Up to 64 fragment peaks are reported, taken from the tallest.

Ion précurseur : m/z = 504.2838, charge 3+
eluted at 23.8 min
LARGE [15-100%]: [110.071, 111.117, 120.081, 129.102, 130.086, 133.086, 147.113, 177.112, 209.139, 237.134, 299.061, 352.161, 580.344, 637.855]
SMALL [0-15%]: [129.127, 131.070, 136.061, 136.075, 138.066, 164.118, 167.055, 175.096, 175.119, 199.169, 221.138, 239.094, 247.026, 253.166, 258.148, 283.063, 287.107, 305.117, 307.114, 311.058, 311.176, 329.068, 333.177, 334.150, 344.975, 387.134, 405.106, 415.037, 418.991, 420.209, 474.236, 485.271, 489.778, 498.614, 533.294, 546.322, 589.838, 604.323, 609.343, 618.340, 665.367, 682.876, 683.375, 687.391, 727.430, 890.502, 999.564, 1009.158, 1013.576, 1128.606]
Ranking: {"HVDLRPFILSGEK": "secure"}
Modified residues: none
Molecular formula: C69H111N19O19
Precursor mass error: -0.5 ppm
Share of listed intensity explained: 55%
Cleavages seen: 9 of 12
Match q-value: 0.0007
Source protein: Circularly permuted ATP-grasp type 2 protein (CCNA_01674, A0A0H3C758)
Organism: Caulobacter vibrioides
Order not fixed by the main ion series: L4-R5, P6-I8
Labelled peaks: {"147.113": "y1 +K", "333.177": "y3 +GE", "420.209": "y4 +S", "533.294": "y5 +L", "890.502": "y8 +PFI", "580.344": "y10++ +LR", "637.855": "y11++ +D", "687.391": "y12++ +V", "237.134": "b2 +HV", "352.161": "b3 +D", "311.176": "b5++ +LR", "489.778": "b8++ +PFI", "546.322": "b9++ +L", "589.838": "b10++ +S", "618.340": "b11++ +G", "682.876": "b12++ +E", "129.102": "y1-H2O", "130.086": "y1-NH3", "258.148": "y2-H2O", "334.150": "b3-H2O", "604.323": "b5-NH3", "609.343": "b11-H2O++", "209.139": "a2", "498.614": "precursor-NH3+++", "110.071": "imm(H)", "120.081": "imm(F)", "683.375": "b12++ iso1"}

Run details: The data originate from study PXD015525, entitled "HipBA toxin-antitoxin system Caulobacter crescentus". Taxon: Caulobacter vibrioides NA1000. Conditions of this sample: strain: NA1000; material: cells; genotype: wild type; time: exponential phase; medium: PYE; extract: SCX fraction, IMAC phosphopeptide enrichment. Digestion: trypsin. The mass spectrometer used was Q Exactive, with HCD as the fragmentation method.